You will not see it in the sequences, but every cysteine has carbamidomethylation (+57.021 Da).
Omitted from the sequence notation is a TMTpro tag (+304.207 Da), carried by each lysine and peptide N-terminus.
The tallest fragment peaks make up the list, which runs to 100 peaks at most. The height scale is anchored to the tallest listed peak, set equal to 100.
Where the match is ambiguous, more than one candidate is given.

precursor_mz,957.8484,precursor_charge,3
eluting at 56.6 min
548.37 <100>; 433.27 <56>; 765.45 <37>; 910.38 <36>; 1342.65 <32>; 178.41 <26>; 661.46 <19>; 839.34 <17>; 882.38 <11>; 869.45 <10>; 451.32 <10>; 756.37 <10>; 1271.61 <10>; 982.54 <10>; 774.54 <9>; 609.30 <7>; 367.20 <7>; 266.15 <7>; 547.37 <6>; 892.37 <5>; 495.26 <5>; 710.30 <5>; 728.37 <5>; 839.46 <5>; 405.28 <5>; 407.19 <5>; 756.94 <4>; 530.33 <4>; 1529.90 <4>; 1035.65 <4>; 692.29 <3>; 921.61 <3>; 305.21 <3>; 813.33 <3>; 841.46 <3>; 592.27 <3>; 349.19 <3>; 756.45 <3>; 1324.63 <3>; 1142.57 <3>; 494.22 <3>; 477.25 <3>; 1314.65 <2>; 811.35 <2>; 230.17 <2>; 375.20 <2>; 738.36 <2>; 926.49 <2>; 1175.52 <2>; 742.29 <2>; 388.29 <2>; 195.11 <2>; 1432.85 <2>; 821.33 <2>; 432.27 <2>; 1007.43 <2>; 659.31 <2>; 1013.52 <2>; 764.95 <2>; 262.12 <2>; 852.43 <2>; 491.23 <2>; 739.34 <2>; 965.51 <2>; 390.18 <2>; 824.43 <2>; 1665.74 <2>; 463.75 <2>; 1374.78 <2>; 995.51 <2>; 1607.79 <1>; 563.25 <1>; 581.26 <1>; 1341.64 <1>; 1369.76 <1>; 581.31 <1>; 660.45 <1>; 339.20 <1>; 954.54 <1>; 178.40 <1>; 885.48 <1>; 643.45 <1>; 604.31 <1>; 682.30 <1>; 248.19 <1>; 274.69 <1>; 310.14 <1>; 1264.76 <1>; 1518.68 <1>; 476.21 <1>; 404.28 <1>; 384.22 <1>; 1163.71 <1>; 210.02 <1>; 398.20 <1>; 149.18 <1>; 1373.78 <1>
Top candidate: QPPPDSSEEAPPATQNFIIPK [firm]
Theoretical neutral mass: 2870.5311 Da
Error: -2.7 ppm
Intensity explained: 63%
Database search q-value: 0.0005
From protein: Serine/threonine-protein phosphatase 2A activator (PTPA, Q15257)
Order not shown by the fragments: P3-D5, P12-A13
Explained peaks:
  195.11 int PP
  262.12 int NF
  266.15 int APP
  274.69 y2²⁺
  305.21 tag ion
  310.14 int PPD
  367.20 int PPAT
  375.20 int NFI
  390.18 int QNF
  398.20 int PATQ
  405.28 a1
  407.19 int PPPD
  433.27 b1
  451.32 y1
  491.23 int TQNF
  494.22 int PPPDS
  495.26 int PPATQ
  530.33 b2
  548.37 y2
  581.26 int PPPDSS
  609.30 int PPATQN
  643.45 y3-H2O
  659.31 int PATQNF
  661.46 y3
  756.45 y11-H2O²⁺
  756.94 y11-NH3²⁺
  765.45 y11²⁺
  774.54 y4
  839.46 b5
  921.61 y5
  926.49 b6
  995.51 b7-H2O
  1013.52 b7
  1035.65 y6
  1142.57 b8
  1163.71 y7
  1264.76 y8
  1271.61 b9
  1314.65 a10
  1324.63 b10-H2O
  1342.65 b10
  1432.85 y10
  1529.90 y11
  1607.79 b13

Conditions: Sample source (organism): Homo sapiens. Sample details: strain: HCT116; material: cell lysate; extract: soluble fraction after 48-58 °C heat gradient; multiplexed treatments: water control, O-acetyl-ADP-ribose, ADP-ribose, nicotinamide, NAD, AMP (1 mM each). Proteins were subjected to digestion with trypsin. MS2 spectra: HCD, acquired on Orbitrap Fusion Lumos.